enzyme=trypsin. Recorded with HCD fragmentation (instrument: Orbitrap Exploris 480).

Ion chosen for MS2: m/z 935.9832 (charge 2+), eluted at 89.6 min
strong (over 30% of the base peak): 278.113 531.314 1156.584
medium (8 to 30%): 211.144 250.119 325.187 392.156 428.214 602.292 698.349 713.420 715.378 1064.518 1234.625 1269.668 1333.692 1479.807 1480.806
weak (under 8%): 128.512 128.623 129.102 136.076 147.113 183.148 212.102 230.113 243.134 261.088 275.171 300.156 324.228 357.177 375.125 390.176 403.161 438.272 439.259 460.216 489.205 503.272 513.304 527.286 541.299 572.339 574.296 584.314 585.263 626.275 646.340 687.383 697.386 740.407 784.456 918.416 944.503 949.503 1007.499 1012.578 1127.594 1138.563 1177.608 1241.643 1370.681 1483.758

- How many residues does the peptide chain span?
  It contains 17 residues.

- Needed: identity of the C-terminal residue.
  Lysine, i.e. K.

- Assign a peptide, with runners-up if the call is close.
  NYNPLIPDNLADPSLSK
Probability: 0.99
Other contenders: none in contention

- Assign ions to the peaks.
  129.102	y(1)-18
136.076	Imm-Y
147.113	y(1)
183.148	int(PL-28)
211.144	int(PL)
212.102	int(NP)
250.119	a(2)
261.088	b(2)-17
278.113	b(2)
300.156	int(LAD)
324.228	int(PLI)
325.187	int(NPL)
392.156	b(3)
438.272	int(NPLI)
489.205	b(4)
513.304	y(5)-18
531.314	y(5)
574.296	a(5)
585.263	b(5)-17
602.292	b(5)
626.275	int(PDNLAD)
646.340	y(6)
687.383	a(6)
698.349	b(6)-17
715.378	b(6)
740.407	y(14)(2+)
944.503	y(9)
1138.563	y(11)-18
1156.584	y(11)
1269.668	y(12)
1479.807	y(14)
1480.806	y(14) iso1
Probably mixed in: IEM[Oxidation]LENDDLAPLIDQK, charge 2, m/z 936.97; its peaks: b(2) 243.134, y(2) 275.171, y(6) 713.420, y(7) 784.456, y(10) 1127.594, y(11) 1241.643, y(12) 1370.681, y(13) 1483.758